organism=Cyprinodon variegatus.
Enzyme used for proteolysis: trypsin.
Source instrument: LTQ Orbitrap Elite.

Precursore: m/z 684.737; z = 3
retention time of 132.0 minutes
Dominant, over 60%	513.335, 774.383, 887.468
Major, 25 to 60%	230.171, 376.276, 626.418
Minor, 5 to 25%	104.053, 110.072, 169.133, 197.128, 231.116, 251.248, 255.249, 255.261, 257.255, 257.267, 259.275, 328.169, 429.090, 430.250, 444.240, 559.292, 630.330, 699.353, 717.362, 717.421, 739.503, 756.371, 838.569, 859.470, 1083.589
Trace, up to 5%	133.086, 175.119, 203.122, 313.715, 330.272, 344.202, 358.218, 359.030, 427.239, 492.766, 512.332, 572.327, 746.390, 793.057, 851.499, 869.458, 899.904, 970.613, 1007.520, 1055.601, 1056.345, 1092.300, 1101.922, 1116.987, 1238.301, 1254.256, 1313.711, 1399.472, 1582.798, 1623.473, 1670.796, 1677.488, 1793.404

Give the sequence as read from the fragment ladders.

The 3+ precursor ion, m/z 684.737, has neutral mass 2051.189 Da.

y-ion ladder, read starting at the C-terminus, from H2O plus a proton (19.018):
y1 376.276: +357.258 = K(+229.16)
y2 513.335: +137.059 = H
y3 626.418: +113.083 = L/I
y4 739.503: +113.085 = L/I
y5 838.569: +99.066 = V
MH+ exceeds the last y ion by 1213.63, corresponding to a gap (residues unknown)

With a proton (1.007) as the starting point, the b ladder from the N-terminus reads:
b2 430.250: +429.243 = a gap that could be A + E, after taking off the terminal +229.16
b3 559.292: +129.042 = E
b4 630.330: +71.038 = A
b5 717.362: +87.032 = S
b6 774.383: +57.021 = G
b7 887.468: +113.085 = L/I
b9 1083.589: +196.121 = a gap that could be P + V

Between the cleavages of b 1083.589 and y 838.569, by the precursor mass: 131.05 = M

Result: {429.243}EASGL{196.121}MVLLHK(tmt), incomplete where a mass is shown. L stands for leucine or isoleucine, which have the same mass.

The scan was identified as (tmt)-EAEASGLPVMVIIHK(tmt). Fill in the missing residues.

The gap of 429.243 is (tmt)-EA, calculated 429.243.
The gap of 196.121 is PV, calculated 196.121.
Calculated mass 2051.185 Da; observed 2051.189 Da.

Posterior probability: 99%
Peaks accounted for: {"376.276": "y1", "513.335": "y2", "626.418": "y3", "313.715": "y3++", "739.503": "y4", "838.569": "y5", "430.250": "b2", "559.292": "b3", "630.330": "b4", "717.362": "b5", "774.383": "b6", "887.468": "b7", "1083.589": "b9", "699.353": "b5-H2O", "756.371": "b6-H2O", "869.458": "b7-H2O", "746.390": "a6", "859.470": "a7", "1055.601": "a9", "169.133": "internal PV-CO", "197.128": "internal PV", "203.122": "internal VM-CO", "231.116": "internal VM", "328.169": "internal PVM", "344.202": "internal MVI", "427.239": "internal PVMV", "104.053": "Imm-M", "110.072": "Imm-H", "230.171": "tag ion"}